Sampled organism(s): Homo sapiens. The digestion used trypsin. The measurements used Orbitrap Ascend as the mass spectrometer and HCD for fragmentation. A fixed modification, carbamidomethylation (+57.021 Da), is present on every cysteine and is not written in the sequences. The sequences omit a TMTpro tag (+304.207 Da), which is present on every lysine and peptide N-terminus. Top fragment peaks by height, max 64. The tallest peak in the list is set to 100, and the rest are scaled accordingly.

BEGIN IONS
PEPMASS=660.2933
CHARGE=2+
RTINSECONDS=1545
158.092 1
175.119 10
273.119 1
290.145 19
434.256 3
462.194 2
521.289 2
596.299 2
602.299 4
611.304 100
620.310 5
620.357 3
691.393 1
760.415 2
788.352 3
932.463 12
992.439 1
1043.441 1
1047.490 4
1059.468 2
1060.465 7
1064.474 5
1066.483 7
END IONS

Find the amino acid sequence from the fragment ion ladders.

The precursor ion at m/z 660.2933 carries charge 2+, so its neutral mass is 1318.572 Da.

We read the y series from the C-terminus, starting from water plus a proton (19.018):
y1 175.119: +156.101 = R
y2 290.145: +115.026 = D
y4 462.194: +172.049 = a gap (could be D + G, in either order)
From the final y ion to the full peptide (MH+): 857.39 = an unread stretch

Reading from the N-terminal end, the b series starts at a proton (1.007):
b1 434.256: +433.249 = E with the terminal +304.21
b2 521.289: +87.033 = S
b3 620.357: +99.068 = V
b4 691.393: +71.036 = A

b 691.393 plus y 462.194 differs from the neutral mass plus two protons by 167.00 = S(+79.97)

Putting the steps together: ESVAS[+79.9663]<172.049>DR. This is not a full sequence.

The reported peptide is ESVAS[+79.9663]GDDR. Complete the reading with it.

172.049 Da is GD, whose residues add up to 172.048.
The peptide's calculated mass is 1318.573 Da.

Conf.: 99%
Peak identities: y1-NH3+ (158.092), y1+ (175.119), y2-NH3+ (273.119), y2+ (290.145), b1+ (434.256), y4+ (462.194), b2+ (521.289), precursor-H3PO4++ (611.304), b3+ (620.357), b4+ (691.393), b5-H3PO4+ (760.415), y8-H3PO4+ (788.352), b7-H3PO4+ (932.463), b8-H3PO4+ (1047.490)